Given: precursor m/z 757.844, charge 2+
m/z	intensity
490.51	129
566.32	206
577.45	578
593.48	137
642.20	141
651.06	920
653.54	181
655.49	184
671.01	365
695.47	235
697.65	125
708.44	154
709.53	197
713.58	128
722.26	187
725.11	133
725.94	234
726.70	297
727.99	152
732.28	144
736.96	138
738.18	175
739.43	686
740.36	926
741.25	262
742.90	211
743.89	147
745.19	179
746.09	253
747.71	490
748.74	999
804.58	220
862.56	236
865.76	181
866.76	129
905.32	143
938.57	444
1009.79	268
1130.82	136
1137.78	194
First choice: DVYQM[+15.9949]DGISDTVR
Reliability: 99%
Mods: oxidation on M5 | Elemental formula: C62H99N17O25S | Calculated mass: 1513.6719 Da | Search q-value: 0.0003 | Measured neutral mass: 1513.673 Da | Residues the ladder does not order: D1-V2, G7-I8, D10-R13
Peaks accounted for:
y4: 490.51
y5: 577.45
y7: 747.71
y8: 862.56
y9: 1009.79
y10: 1137.78
y11^2: 651.06
b5: 653.54
b8: 938.57
precursor-H2O^2: 748.74

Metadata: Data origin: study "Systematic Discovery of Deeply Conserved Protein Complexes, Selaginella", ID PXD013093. This sample is of Selaginella moellendorffii origin. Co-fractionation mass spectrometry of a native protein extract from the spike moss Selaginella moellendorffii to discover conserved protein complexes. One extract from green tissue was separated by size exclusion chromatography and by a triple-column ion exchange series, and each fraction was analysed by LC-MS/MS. The sample: run type: fraction series; material: green tissue; extract: native protein extract, size exclusion chromatography; fraction: SEC fraction 26. The proteins had been digested by trypsin. Recorded on Orbitrap Fusion Lumos. Fragment tolerance: 0.5 m/z.